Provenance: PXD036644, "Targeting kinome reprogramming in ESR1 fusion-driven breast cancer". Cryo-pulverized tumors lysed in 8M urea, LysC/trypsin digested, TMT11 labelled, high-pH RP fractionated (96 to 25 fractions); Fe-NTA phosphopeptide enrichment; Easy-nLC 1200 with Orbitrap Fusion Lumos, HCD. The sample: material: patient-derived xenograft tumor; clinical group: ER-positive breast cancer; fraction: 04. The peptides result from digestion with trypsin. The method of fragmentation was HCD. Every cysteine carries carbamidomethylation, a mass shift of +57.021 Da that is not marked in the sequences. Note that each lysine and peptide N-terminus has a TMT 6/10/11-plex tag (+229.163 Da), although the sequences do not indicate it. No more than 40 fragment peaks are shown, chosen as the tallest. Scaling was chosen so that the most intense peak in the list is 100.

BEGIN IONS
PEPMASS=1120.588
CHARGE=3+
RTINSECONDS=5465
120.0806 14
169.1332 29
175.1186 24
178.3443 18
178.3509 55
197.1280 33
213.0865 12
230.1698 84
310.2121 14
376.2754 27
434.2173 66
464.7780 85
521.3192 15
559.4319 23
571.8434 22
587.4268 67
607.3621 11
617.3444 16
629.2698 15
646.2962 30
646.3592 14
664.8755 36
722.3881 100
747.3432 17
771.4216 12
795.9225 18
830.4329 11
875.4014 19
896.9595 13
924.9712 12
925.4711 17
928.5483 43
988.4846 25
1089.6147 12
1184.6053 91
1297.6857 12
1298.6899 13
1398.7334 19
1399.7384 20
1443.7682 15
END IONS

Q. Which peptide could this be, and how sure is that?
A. KPEDLTADDFSNGLTLPVIQTPDMQR [99%]

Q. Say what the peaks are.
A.
722.3881  b9(2+)
1184.6053  y10
464.7780  b4(2+)
230.1698  intact tag
587.4268  b1
434.2173  y3
928.5483  b4
664.8755  b8(2+)
197.1280  int. PV
646.2962  y5
169.1332  int. PV-28
988.4846  y8
175.1186  y1
559.4319  a1
571.8434  b6(2+)
1399.7384  y12+i
875.4014  y7
1398.7334  y12
795.9225  b10(2+)
747.3432  y6
925.4711  b13(2+)+i
629.2698  y5-17
1443.7682  b9
521.3192  b5(2+)
120.0806  imm F
310.2121  int. LPV
1298.6899  b20-17(2+)
1297.6857  y11
213.0865  int. PD
924.9712  b13(2+)
830.4329  b11-18(2+)
607.3621  b7(2+)